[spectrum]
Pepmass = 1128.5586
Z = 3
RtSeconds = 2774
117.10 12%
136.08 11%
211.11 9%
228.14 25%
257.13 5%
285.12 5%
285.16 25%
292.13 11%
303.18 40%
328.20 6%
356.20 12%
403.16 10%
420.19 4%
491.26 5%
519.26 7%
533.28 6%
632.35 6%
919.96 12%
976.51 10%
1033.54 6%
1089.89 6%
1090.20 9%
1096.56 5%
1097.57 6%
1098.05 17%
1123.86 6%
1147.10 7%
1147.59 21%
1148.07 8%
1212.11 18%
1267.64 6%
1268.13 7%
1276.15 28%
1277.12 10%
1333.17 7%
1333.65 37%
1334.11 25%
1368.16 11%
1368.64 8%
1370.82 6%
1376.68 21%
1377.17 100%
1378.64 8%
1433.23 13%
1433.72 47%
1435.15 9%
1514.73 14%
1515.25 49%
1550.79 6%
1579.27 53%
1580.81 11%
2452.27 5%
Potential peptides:
* VQGAYLSDQEVENLTSFLREQAQPVYDQR (prob. 0.90)
Modifications: none; Molecular formula: C147H227N41O51; Precursor mass error: +3.3 ppm; Matched intensity: 32%; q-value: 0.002
Peak annotations: 136.08 (Y immonium); 211.11 (b2-NH3); 228.14 (b2); 257.13 (QGA internal); 285.16 (b3); 292.13 (GAY internal); 303.18 (y2); 328.20 (a4); 356.20 (b4); 420.19 (QGAY internal); 491.26 (a5); 519.26 (b5); 632.35 (b6); 976.51 (y8); 1097.57 (y18^2); 1147.10 (y19^2); 1333.17 (y22^2); 1368.16 (y23-NH3^2); 1376.68 (y23^2); 1433.23 (y24^2); 1514.73 (y25^2)

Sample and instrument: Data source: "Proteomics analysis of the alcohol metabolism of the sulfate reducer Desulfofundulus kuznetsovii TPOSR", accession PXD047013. Organism(s): Desulfofundulus sp. TPOSR. Conditions of this sample: strain: TPOSR (DSM 110707); genome: GCF_011393055.1; material: cells; treatment: lactate (20 mM) as electron donor; time: mid-exponential phase. Protease used: trypsin. Spectra from Orbitrap Exploris 480, fragmentation method HCD.